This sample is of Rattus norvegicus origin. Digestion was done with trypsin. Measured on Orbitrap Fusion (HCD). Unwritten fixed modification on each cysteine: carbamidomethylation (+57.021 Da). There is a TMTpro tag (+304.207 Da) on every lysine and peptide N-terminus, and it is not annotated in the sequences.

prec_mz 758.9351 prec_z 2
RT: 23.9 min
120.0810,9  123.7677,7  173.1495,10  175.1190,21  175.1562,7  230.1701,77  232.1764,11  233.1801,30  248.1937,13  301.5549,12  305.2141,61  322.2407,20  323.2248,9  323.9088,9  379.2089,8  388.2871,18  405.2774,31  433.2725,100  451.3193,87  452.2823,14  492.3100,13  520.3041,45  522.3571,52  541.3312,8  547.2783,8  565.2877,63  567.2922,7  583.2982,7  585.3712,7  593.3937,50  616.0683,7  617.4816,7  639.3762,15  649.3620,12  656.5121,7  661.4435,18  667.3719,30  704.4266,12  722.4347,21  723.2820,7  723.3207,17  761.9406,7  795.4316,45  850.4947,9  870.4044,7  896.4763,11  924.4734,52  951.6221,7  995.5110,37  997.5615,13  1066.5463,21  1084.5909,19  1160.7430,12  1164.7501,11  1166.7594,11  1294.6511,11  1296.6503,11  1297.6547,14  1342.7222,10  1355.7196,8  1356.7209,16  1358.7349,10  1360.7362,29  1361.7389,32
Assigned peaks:
451.3193	y1
522.3571	y2
593.3937	y3
722.4347	y4
850.4947	y5
997.5615	y6
1084.5909	y7
433.2725	b1
520.3041	b2
667.3719	b3
795.4316	b4
924.4734	b5
995.5110	b6
1066.5463	b7
704.4266	y4-H2O
649.3620	b3-H2O
405.2774	a1
492.3100	a2
639.3762	a3
896.4763	a5
120.0810	Imm-F
305.2141	whole tag
Suggested sequence: QSFQEAAK
P(correct): 99%
Runners-up: none in contention
Chemical formula: C55[13C]14H111N13[15N]4O20
Monoisotopic mass: 1515.8542 Da
Error: +0.9 ppm
Bond coverage: 7 of 7
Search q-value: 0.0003
Source protein: GTP-binding protein Rit2 (Rit2, Q5BJQ5)
Location: 105-112
Species: Rattus norvegicus
Neutral mass: 1515.856 Da
Order taken from the database: none